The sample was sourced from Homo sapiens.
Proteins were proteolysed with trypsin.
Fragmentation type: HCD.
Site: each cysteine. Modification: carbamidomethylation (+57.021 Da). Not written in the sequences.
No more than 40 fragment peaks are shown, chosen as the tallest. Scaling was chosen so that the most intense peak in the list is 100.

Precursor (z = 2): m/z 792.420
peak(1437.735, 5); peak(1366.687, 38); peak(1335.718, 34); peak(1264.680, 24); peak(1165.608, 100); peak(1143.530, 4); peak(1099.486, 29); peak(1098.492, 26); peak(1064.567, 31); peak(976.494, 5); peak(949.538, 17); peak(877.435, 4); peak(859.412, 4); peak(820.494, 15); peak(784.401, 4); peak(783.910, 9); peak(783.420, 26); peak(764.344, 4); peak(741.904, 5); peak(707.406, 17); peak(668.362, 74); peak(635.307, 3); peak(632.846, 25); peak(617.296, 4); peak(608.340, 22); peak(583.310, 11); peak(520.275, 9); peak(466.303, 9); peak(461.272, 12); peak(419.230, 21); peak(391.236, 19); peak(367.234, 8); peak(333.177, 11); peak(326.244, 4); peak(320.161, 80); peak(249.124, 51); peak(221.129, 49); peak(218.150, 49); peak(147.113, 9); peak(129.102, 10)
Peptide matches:
1. TFAVTDELVFKDAK, probability 0.99
Modifications: none
Share of listed intensity explained: 90%
Cleavages seen: 13 of 13
From protein: Coiled-coil domain-containing protein 22 (CCDC22, O60826)
Neutral mass: 1582.825 Da
Order not shown by the fragments: none
Peaks accounted for: 147.113 [y1 +K], 218.150 [y2 +A], 333.177 [y3 +D], 461.272 [y4 +K], 608.340 [y5 +F], 707.406 [y6 +V], 820.494 [y7 +L], 949.538 [y8 +E], 1064.567 [y9 +D], 1165.608 [y10 +T], 583.310 [y10++], 1264.680 [y11 +V], 632.846 [y11++], 1335.718 [y12 +A], 668.362 [y12++], 741.904 [y13++ +F], 249.124 [b2 +TF], 320.161 [b3 +A], 419.230 [b4 +V], 520.275 [b5 +T], 635.307 [b6 +D], 764.344 [b7 +E], 877.435 [b8 +L], 976.494 [b9 +V], 1366.687 [b12 +FKD], 1437.735 [b13 +A], 129.102 [y1-H2O], 617.296 [b6-H2O], 859.412 [b8-H2O], 221.129 [a2], 391.236 [a4], 783.420 [p-H2O++], 783.910 [p-NH3++]